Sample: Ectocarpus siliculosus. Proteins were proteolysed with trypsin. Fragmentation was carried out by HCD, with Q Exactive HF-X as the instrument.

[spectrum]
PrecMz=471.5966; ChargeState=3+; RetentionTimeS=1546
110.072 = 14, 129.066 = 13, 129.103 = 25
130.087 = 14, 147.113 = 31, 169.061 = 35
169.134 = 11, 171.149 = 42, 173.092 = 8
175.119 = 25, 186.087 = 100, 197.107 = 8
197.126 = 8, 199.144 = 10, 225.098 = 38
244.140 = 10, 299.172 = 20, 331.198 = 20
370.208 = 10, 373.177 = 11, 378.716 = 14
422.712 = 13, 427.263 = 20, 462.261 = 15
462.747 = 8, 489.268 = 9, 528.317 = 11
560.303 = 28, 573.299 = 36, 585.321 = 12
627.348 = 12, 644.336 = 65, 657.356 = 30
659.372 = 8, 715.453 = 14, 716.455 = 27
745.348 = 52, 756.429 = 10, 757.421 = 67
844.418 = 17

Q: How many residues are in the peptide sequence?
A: The peptide is 15 residues long.

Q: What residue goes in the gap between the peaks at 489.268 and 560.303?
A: The difference is 71.035, which corresponds to alanine (A), residue mass 71.037.

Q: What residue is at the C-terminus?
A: Lysine, i.e. K.

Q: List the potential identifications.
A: KGVATAEPVASAPSK (99%)

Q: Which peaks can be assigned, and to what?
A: y(1) = 147.113, y(3) = 331.198, y(5) = 489.268, y(6) = 560.303, y(7) = 659.372, y(8) = 756.429, y(8) 2+ = 378.716, b(6) = 528.317, b(7) = 657.356, y(1)-H2O = 129.103, y(1)-NH3 = 130.087

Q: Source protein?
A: Ubiquitin-protein ligase (Esi_0086_0094, D7G818), residues 102 to 116.

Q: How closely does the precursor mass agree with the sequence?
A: theoretical_mz=471.5963; error=+0.6 ppm.